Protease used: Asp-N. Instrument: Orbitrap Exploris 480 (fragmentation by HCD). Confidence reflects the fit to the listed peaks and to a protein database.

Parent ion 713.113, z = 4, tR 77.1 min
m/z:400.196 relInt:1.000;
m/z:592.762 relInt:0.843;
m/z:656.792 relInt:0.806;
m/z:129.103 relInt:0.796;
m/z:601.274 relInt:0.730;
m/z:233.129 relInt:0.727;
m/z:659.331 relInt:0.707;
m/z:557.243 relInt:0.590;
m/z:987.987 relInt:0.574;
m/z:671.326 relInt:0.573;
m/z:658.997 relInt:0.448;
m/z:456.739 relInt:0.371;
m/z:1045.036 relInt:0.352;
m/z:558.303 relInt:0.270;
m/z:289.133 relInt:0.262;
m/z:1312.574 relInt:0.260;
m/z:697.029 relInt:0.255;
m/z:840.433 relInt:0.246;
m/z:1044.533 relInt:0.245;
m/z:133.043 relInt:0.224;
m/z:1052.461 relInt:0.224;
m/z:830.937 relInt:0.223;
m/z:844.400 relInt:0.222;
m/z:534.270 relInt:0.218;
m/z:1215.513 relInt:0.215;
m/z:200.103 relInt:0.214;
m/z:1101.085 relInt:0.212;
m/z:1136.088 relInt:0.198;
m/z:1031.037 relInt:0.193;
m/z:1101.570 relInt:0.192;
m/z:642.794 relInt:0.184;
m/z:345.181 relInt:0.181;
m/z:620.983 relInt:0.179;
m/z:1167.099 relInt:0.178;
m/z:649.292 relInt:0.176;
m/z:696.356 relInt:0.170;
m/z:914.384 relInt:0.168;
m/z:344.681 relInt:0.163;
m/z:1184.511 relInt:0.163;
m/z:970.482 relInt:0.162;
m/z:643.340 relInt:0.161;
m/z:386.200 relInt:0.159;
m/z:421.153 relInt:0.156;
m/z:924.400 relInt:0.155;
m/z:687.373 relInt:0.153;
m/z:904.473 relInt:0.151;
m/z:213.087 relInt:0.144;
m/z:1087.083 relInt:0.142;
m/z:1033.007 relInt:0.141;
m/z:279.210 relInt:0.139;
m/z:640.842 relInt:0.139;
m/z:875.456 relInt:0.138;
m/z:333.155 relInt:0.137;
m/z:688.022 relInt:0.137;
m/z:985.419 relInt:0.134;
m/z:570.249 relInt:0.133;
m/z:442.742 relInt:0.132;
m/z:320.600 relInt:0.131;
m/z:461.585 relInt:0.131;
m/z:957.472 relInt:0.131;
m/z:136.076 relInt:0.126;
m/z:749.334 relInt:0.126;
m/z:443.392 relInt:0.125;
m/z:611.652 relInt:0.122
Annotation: 133.043 (imm. C(cam)) | 136.076 (imm. Y) | 400.196 (b6^2) | 456.739 (b7^2) | 534.270 (b4) | 620.983 (b15^3) | 649.292 (y5) | 658.997 (b16^3) | 659.331 (b16^3 iso1) | 671.326 (b5) | 875.456 (y7) | 987.987 (b16^2) | 1044.533 (b17^2) | 1045.036 (b17^2 iso1) | 1101.085 (b18^2)
Suggested sequence: DRVYHQLMGHRPQLENLLC[+57.0215]KVNE [fairly high]
Backbone bonds with an ion: 8 of 22
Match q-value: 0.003
Measured neutral mass: 2848.423 Da
Cleavage: one end was not made by the enzyme